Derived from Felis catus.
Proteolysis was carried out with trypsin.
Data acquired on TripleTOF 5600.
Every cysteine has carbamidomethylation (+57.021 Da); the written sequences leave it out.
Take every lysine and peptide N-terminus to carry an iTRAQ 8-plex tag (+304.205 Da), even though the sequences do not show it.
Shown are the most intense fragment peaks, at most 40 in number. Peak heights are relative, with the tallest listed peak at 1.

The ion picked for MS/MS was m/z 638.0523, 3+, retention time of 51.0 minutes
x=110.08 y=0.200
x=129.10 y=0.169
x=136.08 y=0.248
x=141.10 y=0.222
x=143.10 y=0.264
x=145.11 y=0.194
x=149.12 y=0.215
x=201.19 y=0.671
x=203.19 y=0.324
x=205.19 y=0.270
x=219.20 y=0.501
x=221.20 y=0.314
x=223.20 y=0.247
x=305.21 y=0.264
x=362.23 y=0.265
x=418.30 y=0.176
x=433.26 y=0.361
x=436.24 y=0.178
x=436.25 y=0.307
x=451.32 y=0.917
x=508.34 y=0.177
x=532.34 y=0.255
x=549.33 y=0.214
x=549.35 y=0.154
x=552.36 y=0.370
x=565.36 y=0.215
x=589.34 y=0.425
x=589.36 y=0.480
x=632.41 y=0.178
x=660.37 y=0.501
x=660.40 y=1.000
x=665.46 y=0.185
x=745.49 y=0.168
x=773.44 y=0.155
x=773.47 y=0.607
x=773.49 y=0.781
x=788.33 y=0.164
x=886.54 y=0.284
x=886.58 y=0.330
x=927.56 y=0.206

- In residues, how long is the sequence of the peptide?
  Length: 13 residues.

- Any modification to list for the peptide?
  No, nothing to report.

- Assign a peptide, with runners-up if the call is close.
  GAVGALLVFDLTK (90%)

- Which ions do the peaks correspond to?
  451.32 (y1 +K), 552.36 (y2 +T), 665.46 (y3 +L), 927.56 (y5 +FD), 362.23 (b1 +G), 433.26 (b2 +A), 532.34 (b3 +V), 589.36 (b4 +G), 660.40 (b5 +A), 773.49 (b6 +L), 886.58 (b7 +L), 745.49 (a6), 305.21 (whole tag)